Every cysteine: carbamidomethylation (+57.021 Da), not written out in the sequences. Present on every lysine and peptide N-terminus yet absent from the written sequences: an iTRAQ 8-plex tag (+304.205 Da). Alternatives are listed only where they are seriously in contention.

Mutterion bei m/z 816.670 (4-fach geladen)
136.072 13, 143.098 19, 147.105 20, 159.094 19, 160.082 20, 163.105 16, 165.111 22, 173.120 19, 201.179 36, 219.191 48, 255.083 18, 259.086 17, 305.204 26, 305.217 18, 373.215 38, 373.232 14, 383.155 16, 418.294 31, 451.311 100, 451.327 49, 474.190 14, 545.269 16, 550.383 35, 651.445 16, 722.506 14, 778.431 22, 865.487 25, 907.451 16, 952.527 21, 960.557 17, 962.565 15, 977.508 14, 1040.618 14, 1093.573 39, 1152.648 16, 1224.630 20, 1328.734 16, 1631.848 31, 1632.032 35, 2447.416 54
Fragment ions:
451.31 → y1 +K
550.38 → y2 +V
651.45 → y3 +T
418.29 → b1 +L
778.43 → b5
1093.57 → b8 +SLD
1224.63 → b9 +M
Putative IDs:
1. LSTGDSLDMTQQDESSIISNDATVK	90%
Molecular formula: C121[13C]14H227N35[15N]2O53S; Calculated mass: 3262.6336 Da; Bonds covered: 7 of 24; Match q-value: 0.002; Residues the ladder does not order: S2-D5, S6-D8, T10-A22

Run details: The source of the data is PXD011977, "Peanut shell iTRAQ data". The sample comes from Arachis hypogaea. Experimental condition: run type: fraction series; material: shell; extract: high-pH reversed-phase peptide fraction; itraq channels: mixed treatment conditions. The digestion used trypsin. Instrument | TripleTOF 5600.